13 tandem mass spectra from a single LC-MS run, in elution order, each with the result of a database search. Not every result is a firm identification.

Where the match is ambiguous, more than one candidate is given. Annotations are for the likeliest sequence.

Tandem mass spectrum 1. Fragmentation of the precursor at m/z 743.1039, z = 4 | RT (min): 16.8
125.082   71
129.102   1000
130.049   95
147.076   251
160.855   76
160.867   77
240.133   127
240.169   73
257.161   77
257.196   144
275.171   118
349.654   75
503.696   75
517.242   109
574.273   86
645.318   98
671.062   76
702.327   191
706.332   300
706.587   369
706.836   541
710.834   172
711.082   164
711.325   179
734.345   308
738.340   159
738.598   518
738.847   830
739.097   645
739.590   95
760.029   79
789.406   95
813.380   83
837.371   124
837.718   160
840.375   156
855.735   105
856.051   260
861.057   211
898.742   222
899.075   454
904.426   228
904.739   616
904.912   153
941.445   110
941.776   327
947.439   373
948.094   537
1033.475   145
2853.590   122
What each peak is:
mz,ion
147.076,y1 +Q
275.171,y2 +K
789.406,y6
904.426,y7 +D
1033.475,y8 +E
517.242,y8++
645.318,y10++ +QK
738.340,y12++ +GE
574.273,y15+++ +SGT
837.371,y23+++
861.057,y24+++ +A
904.739,y25+++ +M
947.439,y26+++ +K
257.196,b2 +KK
129.102,b2++
840.375,b17++
855.735,b24+++
898.742,b25+++ +E
941.445,b26+++ +K
130.049,y1-NH3
257.161,y2-H2O
240.169,b2-NH3
738.847,b15-NH3++
738.598,parent-NH3++++
899.075,b25+++ isotope
941.776,b26+++ isotope
What it could be:
1. KKMASEREGSGSSGTGEQKEDQKEEKQ picked at isotope +1 (confident, 99%)

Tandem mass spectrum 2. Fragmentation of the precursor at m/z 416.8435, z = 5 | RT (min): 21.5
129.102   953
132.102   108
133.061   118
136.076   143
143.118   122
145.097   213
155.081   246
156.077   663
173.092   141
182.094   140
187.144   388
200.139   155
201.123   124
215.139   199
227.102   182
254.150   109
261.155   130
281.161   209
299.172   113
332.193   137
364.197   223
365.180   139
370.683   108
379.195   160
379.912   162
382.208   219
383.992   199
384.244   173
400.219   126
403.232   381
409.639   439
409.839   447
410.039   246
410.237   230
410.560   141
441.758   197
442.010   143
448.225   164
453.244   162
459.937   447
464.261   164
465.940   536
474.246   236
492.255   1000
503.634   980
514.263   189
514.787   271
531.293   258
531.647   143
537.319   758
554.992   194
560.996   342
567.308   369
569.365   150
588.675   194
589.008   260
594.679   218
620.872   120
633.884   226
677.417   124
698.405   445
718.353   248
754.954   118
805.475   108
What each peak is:
mz,ion
156.077,y1 +H
569.365,y9++
379.912,y9+++
633.884,y10++ +E
698.405,y11++ +E
465.940,y11+++
754.954,y12++ +L
503.634,y12+++
805.475,y13++ +T
537.319,y13+++
560.996,y14+++ +A
594.679,y15+++ +T
299.172,b3 +QAV
400.219,b4 +T
182.094,b2-H2O
281.161,b3-H2O
382.208,b4-H2O
453.244,b5-H2O
What it could be:
1. QAVTATLEEKRKEKAKIH (probable, 90%)

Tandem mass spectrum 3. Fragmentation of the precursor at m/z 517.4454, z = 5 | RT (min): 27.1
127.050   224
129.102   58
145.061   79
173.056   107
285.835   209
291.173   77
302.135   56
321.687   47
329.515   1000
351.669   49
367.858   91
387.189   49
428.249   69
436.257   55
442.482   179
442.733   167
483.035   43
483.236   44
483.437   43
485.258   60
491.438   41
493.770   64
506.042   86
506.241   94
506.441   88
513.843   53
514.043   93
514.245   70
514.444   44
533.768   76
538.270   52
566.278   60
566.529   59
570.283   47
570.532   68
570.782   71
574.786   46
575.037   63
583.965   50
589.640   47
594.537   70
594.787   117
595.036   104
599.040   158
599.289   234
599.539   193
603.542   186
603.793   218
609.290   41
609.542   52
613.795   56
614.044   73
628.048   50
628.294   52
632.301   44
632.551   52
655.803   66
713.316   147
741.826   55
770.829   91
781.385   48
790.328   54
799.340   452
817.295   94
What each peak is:
mz,ion
436.257,y7++
291.173,y7+++
493.770,y8++ +D
329.515,y8+++
367.858,y9+++ +D
589.640,y15+++
483.035,y20^5
506.042,y21^5 +D
173.056,b2 +GD
817.295,b7
741.826,b13++
799.340,b14++ +D
485.258,y8-NH3++
790.328,b14-H2O++
145.061,a2
513.843,parent-H2O^5
514.043,parent-NH3^5
483.236,y20^5 isotope
483.437,y20^5 2nd isotope
506.241,y21^5 isotope
506.441,y21^5 2nd isotope
514.245,parent-NH3^5 isotope
514.444,parent-NH3^5 2nd isotope
What it could be:
1. GDDEDREPSLRPDDDRVPRRGM (possible, 60%)

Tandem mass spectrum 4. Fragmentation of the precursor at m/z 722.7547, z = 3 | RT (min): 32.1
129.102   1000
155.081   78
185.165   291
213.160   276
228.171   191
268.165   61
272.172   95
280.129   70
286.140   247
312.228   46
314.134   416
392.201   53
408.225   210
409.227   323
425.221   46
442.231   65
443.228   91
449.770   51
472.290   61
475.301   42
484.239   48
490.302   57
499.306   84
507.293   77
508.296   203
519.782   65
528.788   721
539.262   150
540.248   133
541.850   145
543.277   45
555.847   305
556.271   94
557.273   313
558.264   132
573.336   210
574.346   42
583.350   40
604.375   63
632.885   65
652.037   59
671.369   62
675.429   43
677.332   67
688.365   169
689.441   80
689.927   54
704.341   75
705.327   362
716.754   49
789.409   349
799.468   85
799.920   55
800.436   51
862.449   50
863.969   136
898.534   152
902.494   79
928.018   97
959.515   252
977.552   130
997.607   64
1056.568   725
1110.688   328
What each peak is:
mz,ion
272.172,y2 +PR
472.290,y4 +TV
573.336,y5 +T
688.365,y6 +D
789.409,y7 +T
902.494,y8 +L
959.515,y9 +G
1056.568,y10 +P
528.788,y10++
799.920,y15++
863.969,y16++ +K
928.018,y17++ +K
977.552,y18++ +V
652.037,y18+++
213.160,b2 +VI
312.228,b3 +V
997.607,b9
499.306,b9++
1110.688,b10 +I
555.847,b10++
604.375,b11++ +P
632.885,b12++ +G
519.782,y10-H2O++
490.302,b9-H2O++
185.165,a2
716.754,parent-H2O+++
155.081,int. PG
228.171,int. VK
268.165,int. IPG
484.239,int. PGLTD
What it could be:
1. VIVKKGEKDIPGLTDTTVPR (confident, 99%)

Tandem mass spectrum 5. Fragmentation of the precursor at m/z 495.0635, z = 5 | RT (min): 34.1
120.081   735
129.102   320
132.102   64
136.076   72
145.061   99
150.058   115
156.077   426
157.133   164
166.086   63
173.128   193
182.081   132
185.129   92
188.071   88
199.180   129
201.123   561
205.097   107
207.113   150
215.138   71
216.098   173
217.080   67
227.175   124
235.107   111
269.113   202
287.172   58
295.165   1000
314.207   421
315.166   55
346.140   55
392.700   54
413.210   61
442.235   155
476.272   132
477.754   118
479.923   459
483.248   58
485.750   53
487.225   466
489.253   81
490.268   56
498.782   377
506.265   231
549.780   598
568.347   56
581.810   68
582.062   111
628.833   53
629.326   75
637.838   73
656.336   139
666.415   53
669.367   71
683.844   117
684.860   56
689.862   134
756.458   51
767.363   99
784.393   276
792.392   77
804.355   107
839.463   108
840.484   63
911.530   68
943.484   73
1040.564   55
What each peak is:
mz,ion
156.077,y1 +H
413.210,y4 +GSI
207.113,y4++
656.336,y6 +DK
784.393,y7 +Q
392.700,y7++
442.235,y8++ +V
477.754,y9++ +A
506.265,y10++ +G
549.780,y11++ +S
235.107,b2 +FS
637.838,b12++
767.363,y7-NH3
346.140,b3-H2O
628.833,b12-H2O++
629.326,b12-NH3++
145.061,int. SG
173.128,int. SI-CO
201.123,int. SI
216.098,int. SGA
217.080,int. SE
315.166,int. ADK
120.081,immonium F
What it could be:
1. FSEADKIKVAQGVSGAVQDKGSIH (probable, 90%)

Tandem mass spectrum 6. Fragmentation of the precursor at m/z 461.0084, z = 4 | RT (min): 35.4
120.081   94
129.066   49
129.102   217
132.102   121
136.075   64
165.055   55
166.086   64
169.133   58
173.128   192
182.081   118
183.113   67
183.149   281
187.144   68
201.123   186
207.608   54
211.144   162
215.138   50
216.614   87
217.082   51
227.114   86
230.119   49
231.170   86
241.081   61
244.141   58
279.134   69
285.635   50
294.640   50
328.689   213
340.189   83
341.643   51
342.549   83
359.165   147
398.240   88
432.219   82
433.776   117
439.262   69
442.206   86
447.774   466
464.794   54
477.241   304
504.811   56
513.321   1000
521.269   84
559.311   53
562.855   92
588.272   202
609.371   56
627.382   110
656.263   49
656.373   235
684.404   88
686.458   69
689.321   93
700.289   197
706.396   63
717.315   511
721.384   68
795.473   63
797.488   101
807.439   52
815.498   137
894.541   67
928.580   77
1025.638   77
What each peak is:
mz,ion
132.102,y1 +L
231.170,y2 +V
686.458,y6
815.498,y7 +E
928.580,y8 +L
464.794,y8++
1025.638,y9 +P
513.321,y9++
342.549,y9+++
562.855,y10++ +V
627.382,y11++ +E
244.141,b2 +SR
359.165,b3 +D
588.272,b5 +TQ
294.640,b5++
717.315,b6 +E
797.488,y7-H2O
504.811,y9-NH3++
227.114,b2-NH3
442.206,b4-H2O
285.635,b5-H2O++
700.289,b6-NH3
689.321,a6
183.149,int. PL-CO
211.144,int. PL
217.082,int. DT
340.189,int. PLE
What it could be:
1. SRDTQEVPLEKAKQVL (confident, 99%)

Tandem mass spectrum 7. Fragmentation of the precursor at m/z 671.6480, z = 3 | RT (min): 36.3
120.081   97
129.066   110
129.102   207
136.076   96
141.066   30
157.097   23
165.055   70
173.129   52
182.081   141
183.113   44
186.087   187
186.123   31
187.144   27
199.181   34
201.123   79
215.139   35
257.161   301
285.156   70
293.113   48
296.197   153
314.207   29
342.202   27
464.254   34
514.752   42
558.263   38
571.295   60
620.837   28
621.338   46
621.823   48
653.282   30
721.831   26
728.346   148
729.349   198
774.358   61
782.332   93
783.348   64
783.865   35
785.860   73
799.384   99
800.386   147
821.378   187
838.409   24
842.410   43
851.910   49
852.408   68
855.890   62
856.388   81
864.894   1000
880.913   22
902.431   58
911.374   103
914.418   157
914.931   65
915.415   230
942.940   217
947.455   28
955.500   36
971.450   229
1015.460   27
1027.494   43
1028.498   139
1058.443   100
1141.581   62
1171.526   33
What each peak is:
mz,ion
182.081,y1 +Y
653.282,y5
782.332,y6 +E
911.374,y7 +E
1058.443,y8 +F
1171.526,y9 +L
721.831,y11++ +RD
785.860,y12++ +Q
821.378,y13++ +A
864.894,y14++ +S
942.940,y16++ +GV
971.450,y17++ +G
129.066,b2 +AG
186.087,b3 +G
285.156,b4 +V
842.410,b9
955.500,b10 +L
851.910,b16++
293.113,y2-H2O
855.890,y14-H2O++
856.388,y14-NH3++
257.161,a4
129.102,int. GV-CO
157.097,int. GV
120.081,immonium F
136.076,immonium Y
852.408,b16++ isotope
What it could be:
1. AGGVSAQRDLFEERGEEY (confident, 99%)

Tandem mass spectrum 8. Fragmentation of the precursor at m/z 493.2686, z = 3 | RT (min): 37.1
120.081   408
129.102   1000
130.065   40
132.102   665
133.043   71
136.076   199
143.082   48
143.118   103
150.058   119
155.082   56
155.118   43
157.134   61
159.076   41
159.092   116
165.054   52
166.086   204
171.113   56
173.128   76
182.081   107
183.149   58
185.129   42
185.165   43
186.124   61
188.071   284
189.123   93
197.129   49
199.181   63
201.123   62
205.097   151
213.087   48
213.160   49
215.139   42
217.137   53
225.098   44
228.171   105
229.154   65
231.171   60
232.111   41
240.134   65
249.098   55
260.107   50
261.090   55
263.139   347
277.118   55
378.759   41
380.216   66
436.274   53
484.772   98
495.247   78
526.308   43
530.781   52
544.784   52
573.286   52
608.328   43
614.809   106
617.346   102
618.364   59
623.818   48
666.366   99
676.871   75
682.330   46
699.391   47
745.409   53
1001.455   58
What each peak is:
mz,ion
132.102,y1 +L
231.171,y2 +V
228.171,b2 +VK
618.364,b5 +FKD
495.247,b8++ +PNC[Carbamidomethyl]
544.784,b9++ +V
573.286,b10++ +G
623.818,b11++ +T
213.160,y2-H2O
614.809,b11-H2O++
120.081,immonium F
133.043,immonium C(cam)
What it could be:
1. VKFKDPNC[Carbamidomethyl]VGTVL picked at isotope +1 (confident, 99%)

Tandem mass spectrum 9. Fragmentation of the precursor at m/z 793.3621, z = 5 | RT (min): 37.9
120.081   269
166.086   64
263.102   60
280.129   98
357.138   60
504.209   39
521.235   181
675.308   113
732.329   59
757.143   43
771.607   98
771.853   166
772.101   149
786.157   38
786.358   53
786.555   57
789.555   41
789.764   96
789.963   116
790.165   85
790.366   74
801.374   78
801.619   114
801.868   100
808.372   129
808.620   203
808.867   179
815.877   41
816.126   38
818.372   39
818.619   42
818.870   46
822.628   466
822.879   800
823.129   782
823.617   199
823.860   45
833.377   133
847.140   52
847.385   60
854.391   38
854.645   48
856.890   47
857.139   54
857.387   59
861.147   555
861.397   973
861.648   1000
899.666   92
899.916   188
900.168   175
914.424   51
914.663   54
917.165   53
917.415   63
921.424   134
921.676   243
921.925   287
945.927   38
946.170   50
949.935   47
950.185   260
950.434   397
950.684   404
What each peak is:
mz,ion
166.086,y1 +F
280.129,y2 +N
521.235,y5 +PGS
675.308,y7 +PG
732.329,y8 +G
833.377,b23+++
914.424,b25+++ +SR
263.102,y2-NH3
504.209,y5-NH3
861.397,y9-H2O
789.555,parent-H2O^5
120.081,immonium F
What it could be:
1. SRQEMQEVQSSRSGRGGNFGFGDSRGGGGNFGPGPGSNF picked at isotope +1 (possible, 60%)

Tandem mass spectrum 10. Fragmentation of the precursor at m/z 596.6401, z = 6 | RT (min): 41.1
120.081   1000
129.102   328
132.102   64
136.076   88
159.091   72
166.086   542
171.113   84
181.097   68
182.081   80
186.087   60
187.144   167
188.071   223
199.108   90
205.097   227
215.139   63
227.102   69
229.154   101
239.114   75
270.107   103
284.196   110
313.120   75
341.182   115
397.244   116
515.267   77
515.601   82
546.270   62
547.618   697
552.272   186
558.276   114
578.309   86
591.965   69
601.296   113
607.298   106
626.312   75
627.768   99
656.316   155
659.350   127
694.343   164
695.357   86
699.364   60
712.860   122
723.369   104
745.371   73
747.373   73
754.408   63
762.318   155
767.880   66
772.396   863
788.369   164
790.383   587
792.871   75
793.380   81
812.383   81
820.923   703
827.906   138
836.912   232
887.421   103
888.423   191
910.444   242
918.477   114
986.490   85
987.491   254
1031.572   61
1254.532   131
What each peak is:
mz,ion
166.086,y1 +F
578.309,y4 +RQQ
790.383,y6 +PD
918.477,y7 +K
659.350,y11++
772.396,y13++ +PE
515.267,y13+++
820.923,y14++ +P
547.618,y14+++
694.343,b12++
836.912,b15++ +PTS
558.276,b15+++
910.444,b16++ +F
607.298,b16+++
827.906,b15-H2O++
171.113,int. PT-CO
181.097,int. PT-H2O
186.087,int. QG
199.108,int. PT
227.102,int. PE
341.182,int. KPD
626.312,int. PEASQL
120.081,immonium F
515.601,y13+++ isotope
What it could be:
1. RPEMKTEMKQGAPTSFLPPEASQLKPDRQQF picked at isotope +2 (probable, 90%)

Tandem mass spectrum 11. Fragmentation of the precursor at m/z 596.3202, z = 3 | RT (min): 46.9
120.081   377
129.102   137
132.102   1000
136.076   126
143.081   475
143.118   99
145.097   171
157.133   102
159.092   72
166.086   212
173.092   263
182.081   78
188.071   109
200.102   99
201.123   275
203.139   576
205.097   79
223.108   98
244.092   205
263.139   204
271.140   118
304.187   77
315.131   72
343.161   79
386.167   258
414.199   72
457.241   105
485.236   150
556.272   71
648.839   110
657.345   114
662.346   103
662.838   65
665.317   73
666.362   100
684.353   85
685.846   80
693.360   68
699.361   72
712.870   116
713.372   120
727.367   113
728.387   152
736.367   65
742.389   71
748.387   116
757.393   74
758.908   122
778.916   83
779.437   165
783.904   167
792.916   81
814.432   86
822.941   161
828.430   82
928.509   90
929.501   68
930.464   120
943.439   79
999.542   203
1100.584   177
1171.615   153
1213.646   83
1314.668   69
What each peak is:
mz,ion
132.102,y1 +L
203.139,y2 +A
304.187,y3 +T
758.908,y14++
822.941,y15++ +Q
143.081,b2 +AA
271.140,b3 +Q
386.167,b4 +D
485.236,b5 +V
556.272,b6 +A
943.439,b9 +QRC
685.846,b13++
742.389,b14++ +I
792.916,b15++ +T
828.430,b16++ +A
814.432,y15-NH3++
783.904,b15-H2O++
457.241,a5
145.097,int. TA-CO
173.092,int. TA
200.102,int. AQ
244.092,int. QD
315.131,int. AQD
343.161,int. QDV
414.199,int. AQDV
What it could be:
1. AAQDVAQRCKELGITAL (confident, 99%)

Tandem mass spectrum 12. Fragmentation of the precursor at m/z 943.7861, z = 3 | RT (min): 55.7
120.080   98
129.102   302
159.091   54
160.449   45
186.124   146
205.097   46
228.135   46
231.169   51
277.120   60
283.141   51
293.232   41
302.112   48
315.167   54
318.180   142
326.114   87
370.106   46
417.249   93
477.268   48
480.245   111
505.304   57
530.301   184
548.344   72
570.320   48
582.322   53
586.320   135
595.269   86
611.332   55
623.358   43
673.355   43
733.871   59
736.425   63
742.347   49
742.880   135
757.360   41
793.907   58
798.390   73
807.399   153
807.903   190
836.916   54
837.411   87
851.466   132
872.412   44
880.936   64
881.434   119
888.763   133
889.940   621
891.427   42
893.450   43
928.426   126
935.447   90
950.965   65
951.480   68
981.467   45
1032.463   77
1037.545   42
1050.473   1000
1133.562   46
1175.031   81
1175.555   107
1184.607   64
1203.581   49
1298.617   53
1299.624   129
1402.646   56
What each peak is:
mz,ion
480.245,y4
595.269,y5 +D
742.347,y6 +F
928.426,y7 +W
1298.617,y11
889.940,y16++
186.124,b2 +KG
315.167,b3 +E
586.320,b6 +ATV
673.355,b7 +S
935.447,b9 +FD
1050.473,b10 +D
1402.646,b14
836.916,b17++ +KAA
893.450,b18++ +I
950.965,b19++ +D
1203.581,b23++
277.120,y2-H2O
880.936,y16-H2O++
881.434,y16-NH3++
1032.463,b10-H2O
757.360,b15-NH3++
302.112,int. DW
120.080,immonium F
159.091,immonium W
837.411,b17++ isotope
1299.624,y11 isotope
What it could be:
1. KGEATVSFDDPPSAKAAIDWFDGKEF picked at isotope +1 (confident, 99%)

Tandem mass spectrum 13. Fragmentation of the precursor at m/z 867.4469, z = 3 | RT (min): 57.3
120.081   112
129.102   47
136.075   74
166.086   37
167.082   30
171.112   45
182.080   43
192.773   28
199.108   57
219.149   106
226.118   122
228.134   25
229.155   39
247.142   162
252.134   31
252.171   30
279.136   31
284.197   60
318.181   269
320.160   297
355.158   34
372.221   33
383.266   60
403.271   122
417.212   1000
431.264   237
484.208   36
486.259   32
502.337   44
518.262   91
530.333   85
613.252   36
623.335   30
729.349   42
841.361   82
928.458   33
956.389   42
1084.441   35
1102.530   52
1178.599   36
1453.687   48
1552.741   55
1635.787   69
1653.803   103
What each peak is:
mz,ion
166.086,y1 +F
320.160,y3 +PG
417.212,y4 +P
518.262,y5 +T
247.142,b2 +FV
318.181,b3 +A
431.264,b4 +L
530.333,b5 +V
219.149,a2
403.271,a4
502.337,a5
171.112,int. VA
199.108,int. TP
226.118,int. PQ
228.134,int. QV
252.134,int. PPG
284.197,int. VAL
355.158,int. PQE
383.266,int. VALV
120.081,immonium F
What it could be:
1. FVALVPQEEELDDQKIQVTPPGF picked at isotope +1 (probable, 85%)

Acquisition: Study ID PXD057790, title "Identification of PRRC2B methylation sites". Sample source (organism): Homo sapiens. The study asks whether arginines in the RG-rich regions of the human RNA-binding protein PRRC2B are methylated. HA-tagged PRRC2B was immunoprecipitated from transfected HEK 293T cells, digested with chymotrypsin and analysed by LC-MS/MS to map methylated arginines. For digestion, chymotrypsin was used. The mass spectrometer used was Q Exactive, with HCD as the fragmentation method.